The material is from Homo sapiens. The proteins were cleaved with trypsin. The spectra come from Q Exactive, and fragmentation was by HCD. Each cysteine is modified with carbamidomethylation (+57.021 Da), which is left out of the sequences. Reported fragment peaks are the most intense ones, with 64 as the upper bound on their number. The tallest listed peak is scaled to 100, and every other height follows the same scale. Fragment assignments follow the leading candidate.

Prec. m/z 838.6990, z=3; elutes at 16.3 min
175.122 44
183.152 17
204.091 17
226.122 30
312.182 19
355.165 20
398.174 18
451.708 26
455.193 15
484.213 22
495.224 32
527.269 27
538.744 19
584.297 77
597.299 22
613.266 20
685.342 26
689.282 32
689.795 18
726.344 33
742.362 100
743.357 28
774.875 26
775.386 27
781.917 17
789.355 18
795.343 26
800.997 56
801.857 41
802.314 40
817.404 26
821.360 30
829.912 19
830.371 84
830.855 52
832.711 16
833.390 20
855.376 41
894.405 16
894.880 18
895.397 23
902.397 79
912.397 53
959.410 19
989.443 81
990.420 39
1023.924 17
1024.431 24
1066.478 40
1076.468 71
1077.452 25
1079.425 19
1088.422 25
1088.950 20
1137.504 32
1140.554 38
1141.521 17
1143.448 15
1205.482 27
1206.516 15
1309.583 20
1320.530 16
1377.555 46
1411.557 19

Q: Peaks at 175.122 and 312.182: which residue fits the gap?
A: The gap equals 137.060 and corresponds to histidine (H), which has a residue mass of 137.059.

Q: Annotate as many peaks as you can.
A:
- y1, 175.122
- y2, 312.182
- y5, 527.269
- y6, 584.297
- y7, 685.342
- y8, 742.362
- y9, 902.397
- y9++, 451.708
- y10, 989.443
- y10++, 495.224
- y11, 1076.468
- y11++, 538.744
- y12, 1205.482
- y13, 1320.530
- y14, 1377.555
- y14++, 689.282
- y19++, 894.880
- y20++, 959.410
- y21++, 1023.924
- y22++, 1088.422
- y24+++, 800.997
- b5, 597.299
- b6, 726.344
- b7, 855.376
- b8, 912.397
- b10, 1066.478
- b11, 1137.504
- b13, 1309.583
- y22-H2O++, 1079.425
- y23-H2O++, 1143.448
- b8-H2O, 894.405
- a2, 183.152
- internal PQ, 226.122
- internal PQE, 355.165
- y21++ isotope, 1024.431

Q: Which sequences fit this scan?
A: LPQEEEEGPGAGDESSCGTGGGTHR
Posterior probability: 98%